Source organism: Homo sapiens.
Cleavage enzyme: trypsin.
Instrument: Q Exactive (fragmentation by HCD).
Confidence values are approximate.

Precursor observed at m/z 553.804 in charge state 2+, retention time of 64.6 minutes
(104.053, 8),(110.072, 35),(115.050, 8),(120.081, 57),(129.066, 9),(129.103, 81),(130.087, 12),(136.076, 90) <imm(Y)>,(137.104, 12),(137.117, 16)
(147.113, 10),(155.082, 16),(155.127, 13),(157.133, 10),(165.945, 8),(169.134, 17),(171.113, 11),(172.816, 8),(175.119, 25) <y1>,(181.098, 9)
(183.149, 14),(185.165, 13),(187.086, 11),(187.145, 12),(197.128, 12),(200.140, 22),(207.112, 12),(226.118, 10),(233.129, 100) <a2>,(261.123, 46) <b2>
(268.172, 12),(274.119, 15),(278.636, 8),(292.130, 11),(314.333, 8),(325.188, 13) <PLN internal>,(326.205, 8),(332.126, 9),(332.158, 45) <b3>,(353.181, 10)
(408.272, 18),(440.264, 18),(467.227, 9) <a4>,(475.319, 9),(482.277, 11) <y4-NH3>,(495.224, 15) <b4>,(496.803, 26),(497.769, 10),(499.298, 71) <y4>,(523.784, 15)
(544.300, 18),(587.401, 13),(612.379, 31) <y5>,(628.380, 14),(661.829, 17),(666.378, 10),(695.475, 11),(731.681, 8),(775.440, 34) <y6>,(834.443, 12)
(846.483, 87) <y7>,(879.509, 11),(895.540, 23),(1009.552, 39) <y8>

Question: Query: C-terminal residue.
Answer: That is arginine (R).

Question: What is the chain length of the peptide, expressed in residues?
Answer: Number of residues: 9.

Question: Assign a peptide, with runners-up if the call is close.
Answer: PYAYIPLNR [0.99]

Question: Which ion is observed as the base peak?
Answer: Peak m/z 233.129 -> a2: the first 2 residues (PY), charge 1+, minus CO.

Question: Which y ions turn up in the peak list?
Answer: y1, y4, y5, y6, y7 and y8.

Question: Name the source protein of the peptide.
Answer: RRP12-like protein (RRP12, Q5JTH9), residues 1250 to 1258.